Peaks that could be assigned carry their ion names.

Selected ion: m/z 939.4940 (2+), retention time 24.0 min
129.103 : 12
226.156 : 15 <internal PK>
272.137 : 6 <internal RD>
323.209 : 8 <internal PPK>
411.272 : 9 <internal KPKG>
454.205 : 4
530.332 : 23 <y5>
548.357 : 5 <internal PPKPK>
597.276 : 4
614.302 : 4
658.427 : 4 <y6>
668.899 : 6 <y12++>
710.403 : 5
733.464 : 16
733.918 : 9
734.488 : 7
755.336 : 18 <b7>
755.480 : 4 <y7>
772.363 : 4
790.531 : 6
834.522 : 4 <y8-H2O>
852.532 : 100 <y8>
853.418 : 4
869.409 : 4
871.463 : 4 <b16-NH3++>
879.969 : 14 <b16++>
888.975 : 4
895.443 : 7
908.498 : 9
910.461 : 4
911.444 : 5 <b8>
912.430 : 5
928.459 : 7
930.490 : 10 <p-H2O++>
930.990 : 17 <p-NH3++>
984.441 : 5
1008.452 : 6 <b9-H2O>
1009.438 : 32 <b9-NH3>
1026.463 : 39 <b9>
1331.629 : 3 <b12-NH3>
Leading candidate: [+42.0106]-SAPDEGRRDPPKPKGKT (0.99)
Calculated mass: 1876.9755 Da | Share of listed intensity explained: 74% | Cleavages seen: 8 of 16 | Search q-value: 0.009 | From protein: Perilipin-4 (PLIN4, Q96Q06) | Measured neutral mass: 1876.973 Da | Order not shown by the fragments: S1-E5, G6-R7, P13-K16

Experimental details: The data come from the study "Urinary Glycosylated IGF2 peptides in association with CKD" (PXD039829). organism=Homo sapiens. Sample details: material: urine; method: CE-MS/MS, Orbitrap Velos, positive mode, HCD. Note that the peptides were measured with no protease digestion.